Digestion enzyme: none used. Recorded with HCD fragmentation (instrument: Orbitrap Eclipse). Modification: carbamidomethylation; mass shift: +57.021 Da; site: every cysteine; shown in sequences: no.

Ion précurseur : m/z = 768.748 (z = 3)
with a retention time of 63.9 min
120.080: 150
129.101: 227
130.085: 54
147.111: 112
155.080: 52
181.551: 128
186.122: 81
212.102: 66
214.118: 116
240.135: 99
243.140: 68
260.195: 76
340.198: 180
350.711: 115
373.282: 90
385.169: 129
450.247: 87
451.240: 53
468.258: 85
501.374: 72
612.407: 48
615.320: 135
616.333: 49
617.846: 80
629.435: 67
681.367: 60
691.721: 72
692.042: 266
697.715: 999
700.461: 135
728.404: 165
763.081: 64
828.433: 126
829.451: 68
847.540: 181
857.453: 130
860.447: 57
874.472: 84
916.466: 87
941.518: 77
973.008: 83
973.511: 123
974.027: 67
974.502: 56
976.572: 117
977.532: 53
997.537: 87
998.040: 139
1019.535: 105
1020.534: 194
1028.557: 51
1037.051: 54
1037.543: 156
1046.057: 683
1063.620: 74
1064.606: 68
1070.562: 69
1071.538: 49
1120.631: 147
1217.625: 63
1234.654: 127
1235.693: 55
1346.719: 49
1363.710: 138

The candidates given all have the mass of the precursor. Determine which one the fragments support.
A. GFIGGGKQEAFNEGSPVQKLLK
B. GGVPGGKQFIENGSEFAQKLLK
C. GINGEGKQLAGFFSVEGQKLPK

B, which is GGVPGGKQFIENGSEFAQKLLK. Counting the matched b and y ions gives 5 for A, 19 for B and 2 for C.

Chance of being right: 99%
Peaks accounted for: 147.111 (y1), 260.195 (y2), 373.282 (y3), 501.374 (y4), 629.435 (y5), 700.461 (y6), 847.540 (y7), 976.572 (y8), 1063.620 (y9), 1120.631 (y10), 617.846 (y11^2), 1363.710 (y12), 997.537 (y18^2), 1046.057 (y19^2), 697.715 (y19^3), 214.118 (b3), 681.367 (b8), 828.433 (b9), 941.518 (b10), 1070.562 (b11), 129.101 (y1-H2O), 130.085 (y1-NH3), 612.407 (y5-NH3), 1346.719 (y12-NH3), 1037.051 (y19-H2O^2), 1037.543 (y19-NH3^2), 186.122 (a3), 763.081 (p-NH3^3), 155.080 (internal PG), 212.102 (internal PGG), 340.198 (internal PGGK), 468.258 (internal PGGKQ), 615.320 (internal PGGKQF), 120.080 (imm F), 998.040 (y18^2 13C)